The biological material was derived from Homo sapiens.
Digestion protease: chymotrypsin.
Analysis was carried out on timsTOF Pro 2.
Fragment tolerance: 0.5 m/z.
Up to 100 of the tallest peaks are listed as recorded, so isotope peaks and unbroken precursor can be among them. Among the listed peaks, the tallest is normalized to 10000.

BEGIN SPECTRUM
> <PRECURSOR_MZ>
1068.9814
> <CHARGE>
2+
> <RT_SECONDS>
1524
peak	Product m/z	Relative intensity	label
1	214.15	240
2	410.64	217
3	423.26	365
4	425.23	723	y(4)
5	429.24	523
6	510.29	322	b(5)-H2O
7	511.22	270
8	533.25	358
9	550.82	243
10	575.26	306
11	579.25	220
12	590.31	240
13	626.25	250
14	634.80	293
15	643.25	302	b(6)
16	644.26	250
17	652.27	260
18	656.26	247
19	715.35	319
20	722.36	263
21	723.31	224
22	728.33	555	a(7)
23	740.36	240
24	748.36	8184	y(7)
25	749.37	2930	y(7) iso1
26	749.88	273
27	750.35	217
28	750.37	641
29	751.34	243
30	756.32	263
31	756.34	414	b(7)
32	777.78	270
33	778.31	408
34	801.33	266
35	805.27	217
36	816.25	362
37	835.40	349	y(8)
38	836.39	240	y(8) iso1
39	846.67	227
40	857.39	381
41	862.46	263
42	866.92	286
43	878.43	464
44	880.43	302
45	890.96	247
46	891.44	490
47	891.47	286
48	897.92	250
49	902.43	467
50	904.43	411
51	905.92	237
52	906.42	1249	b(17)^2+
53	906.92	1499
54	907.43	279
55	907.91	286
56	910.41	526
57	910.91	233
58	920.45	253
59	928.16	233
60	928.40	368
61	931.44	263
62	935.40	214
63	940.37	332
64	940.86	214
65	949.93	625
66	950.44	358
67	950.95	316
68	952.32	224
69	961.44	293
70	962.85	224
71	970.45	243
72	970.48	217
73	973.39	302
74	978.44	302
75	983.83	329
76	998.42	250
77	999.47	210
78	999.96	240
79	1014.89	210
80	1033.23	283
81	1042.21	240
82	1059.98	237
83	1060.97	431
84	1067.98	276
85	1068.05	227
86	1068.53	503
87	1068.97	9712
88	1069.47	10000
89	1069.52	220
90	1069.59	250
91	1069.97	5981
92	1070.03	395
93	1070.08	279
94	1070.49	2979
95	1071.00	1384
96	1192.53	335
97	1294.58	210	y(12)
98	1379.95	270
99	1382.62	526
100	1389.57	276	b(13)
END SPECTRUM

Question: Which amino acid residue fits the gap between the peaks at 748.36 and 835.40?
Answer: Taking the difference yields 87.04, in agreement with serine (S), residue mass 87.03.

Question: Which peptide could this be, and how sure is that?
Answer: GGYSYDISEKTTSPPEVSGY
ID confidence: 0.99

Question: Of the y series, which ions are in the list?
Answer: y4, y7, y8 and y12.

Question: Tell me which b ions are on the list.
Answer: b6, b7, b13 and b17.

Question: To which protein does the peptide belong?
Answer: Microtubule-associated protein 1B (MAP1B, P46821), residues 1953 to 1972.